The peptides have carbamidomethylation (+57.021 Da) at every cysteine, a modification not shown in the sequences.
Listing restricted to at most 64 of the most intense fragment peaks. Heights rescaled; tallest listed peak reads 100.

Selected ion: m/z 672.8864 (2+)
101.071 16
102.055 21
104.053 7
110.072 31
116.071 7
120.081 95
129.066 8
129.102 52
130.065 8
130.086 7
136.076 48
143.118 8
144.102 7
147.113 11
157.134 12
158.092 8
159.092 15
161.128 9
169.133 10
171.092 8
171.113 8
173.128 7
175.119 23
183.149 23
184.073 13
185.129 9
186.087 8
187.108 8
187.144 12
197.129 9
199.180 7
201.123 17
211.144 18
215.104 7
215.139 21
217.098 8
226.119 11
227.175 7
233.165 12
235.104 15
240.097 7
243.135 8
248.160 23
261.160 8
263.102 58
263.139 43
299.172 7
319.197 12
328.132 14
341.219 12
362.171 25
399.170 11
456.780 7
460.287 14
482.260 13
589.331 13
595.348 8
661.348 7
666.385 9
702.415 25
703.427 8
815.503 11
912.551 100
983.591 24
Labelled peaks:
175.119  y(1) +R
460.287  y(4) +TAL
589.331  y(5) +E
702.415  y(6) +L
815.503  y(7) +L
912.551  y(8) +P
456.780  y(8)++
983.591  y(9) +A
263.102  b(2) +FD
362.171  b(3) +V
158.092  y(1)-NH3
102.055  imm(E)
120.081  imm(F)
Suggested sequence: FDVAPLLETALR
Est. probability: 90%
Formula: C62H101N15O18 | Calculated monoisotopic mass: 1343.7449 Da | Precursor mass error: +9.9 ppm | Intensity explained: 39% | Cleavages seen: 8 of 11 | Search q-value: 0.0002 | Protein: Ribosome biogenesis protein Urb1 (NCU16779, V5IMD8) | Protein positions: 602-613 | Organism: Neurospora crassa | Neutral mass: 1343.758 Da | Residues the ladder does not order: F1-D2, T9-L11

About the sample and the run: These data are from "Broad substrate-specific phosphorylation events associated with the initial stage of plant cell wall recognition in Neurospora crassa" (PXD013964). The sample originates from Neurospora crassa. Conditions of this sample: strain: FGSC 2489; genotype: wild type; medium: Vogel's salts, pre-grown on 2% sucrose; treatment: glucomannodextrins; dose: 2 mM; time: 2 minute. The digest was prepared with trypsin. The measurements were made on Q Exactive.